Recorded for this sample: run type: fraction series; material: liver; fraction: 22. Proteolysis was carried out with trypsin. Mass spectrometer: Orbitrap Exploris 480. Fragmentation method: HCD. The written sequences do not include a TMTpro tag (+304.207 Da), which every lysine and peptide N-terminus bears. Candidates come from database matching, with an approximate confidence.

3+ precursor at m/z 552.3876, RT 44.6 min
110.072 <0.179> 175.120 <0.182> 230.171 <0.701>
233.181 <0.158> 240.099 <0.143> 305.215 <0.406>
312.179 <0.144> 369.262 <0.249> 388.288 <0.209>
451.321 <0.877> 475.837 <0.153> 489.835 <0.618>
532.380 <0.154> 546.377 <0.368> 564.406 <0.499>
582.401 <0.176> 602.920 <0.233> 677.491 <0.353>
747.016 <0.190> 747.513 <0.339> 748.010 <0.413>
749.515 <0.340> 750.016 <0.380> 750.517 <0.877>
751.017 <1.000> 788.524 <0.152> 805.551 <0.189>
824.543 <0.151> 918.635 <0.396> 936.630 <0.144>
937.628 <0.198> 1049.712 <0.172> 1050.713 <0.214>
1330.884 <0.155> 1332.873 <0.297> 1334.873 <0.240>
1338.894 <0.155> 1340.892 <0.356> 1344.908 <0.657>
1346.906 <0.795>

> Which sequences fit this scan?
KLAVAIK
How sure: high, 90%

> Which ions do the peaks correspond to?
{"305.215": "cleaved tag", "369.262": "b1++", "451.321": "y1", "546.377": "b5++", "564.406": "y2", "602.920": "b6++", "788.524": "y5-NH3", "805.551": "y5", "918.635": "y6"}

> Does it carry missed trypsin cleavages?
The enzyme failed to cut after K1, giving a count of 1.

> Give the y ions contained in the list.
y1, y2, y5 and y6.

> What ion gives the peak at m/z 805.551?
m/z: 805.551 | Ion: y5 | Description: the last 5 residues (AVAIK), charge 1+

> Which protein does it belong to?
Interleukin-1 receptor-associated kinase 4 (Irak4, Q8R4K2), residues 34 to 40.